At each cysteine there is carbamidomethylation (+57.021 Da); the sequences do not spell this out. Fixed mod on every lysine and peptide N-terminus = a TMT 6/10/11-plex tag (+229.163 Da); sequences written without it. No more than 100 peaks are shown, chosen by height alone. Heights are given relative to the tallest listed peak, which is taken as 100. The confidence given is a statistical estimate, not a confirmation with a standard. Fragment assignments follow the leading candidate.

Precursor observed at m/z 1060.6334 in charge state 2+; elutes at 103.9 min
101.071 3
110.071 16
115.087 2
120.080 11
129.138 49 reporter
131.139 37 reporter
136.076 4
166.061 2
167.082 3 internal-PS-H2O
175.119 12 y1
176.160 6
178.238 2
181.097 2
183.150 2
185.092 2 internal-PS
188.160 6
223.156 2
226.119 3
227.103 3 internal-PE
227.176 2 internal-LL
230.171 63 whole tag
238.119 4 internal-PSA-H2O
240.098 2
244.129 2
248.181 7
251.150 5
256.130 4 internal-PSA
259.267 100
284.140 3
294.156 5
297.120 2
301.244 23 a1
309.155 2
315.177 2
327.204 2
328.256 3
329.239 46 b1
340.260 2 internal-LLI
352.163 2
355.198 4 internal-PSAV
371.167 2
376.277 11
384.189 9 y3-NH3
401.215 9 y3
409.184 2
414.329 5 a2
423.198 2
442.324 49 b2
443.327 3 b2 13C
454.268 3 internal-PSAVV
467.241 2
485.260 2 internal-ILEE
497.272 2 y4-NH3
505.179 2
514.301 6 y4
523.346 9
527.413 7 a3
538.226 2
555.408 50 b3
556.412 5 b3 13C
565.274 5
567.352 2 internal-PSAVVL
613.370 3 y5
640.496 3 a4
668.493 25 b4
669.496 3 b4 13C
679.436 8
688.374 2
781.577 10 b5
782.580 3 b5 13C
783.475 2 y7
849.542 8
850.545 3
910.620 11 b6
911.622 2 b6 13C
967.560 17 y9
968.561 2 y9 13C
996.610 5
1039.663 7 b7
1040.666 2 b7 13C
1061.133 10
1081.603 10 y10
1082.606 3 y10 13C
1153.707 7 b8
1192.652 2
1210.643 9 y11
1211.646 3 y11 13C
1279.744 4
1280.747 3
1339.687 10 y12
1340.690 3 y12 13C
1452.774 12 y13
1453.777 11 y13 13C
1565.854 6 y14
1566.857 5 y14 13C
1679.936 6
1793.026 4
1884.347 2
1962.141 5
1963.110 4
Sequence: VLLILEENPSAVVLPER (confidence 99%)
Theoretical neutral mass: 2119.2455 Da; Precursor error: +3.2 ppm; Cleavages seen: 13 of 16; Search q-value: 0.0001; Protein's organism: Bacillus subtilis; Observed mass: 2119.252 Da; Order not fixed by the main ion series: P9-S10, A11-V12, P15-E16

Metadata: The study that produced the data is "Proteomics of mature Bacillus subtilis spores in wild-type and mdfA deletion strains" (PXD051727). The sample derives from Bacillus subtilis PY79. The sample: strain: PY79; material: mature spores; extract: high pH reversed-phase peptide fraction; fraction: 5. The digesting enzyme was trypsin. Analysis was carried out on Orbitrap Fusion.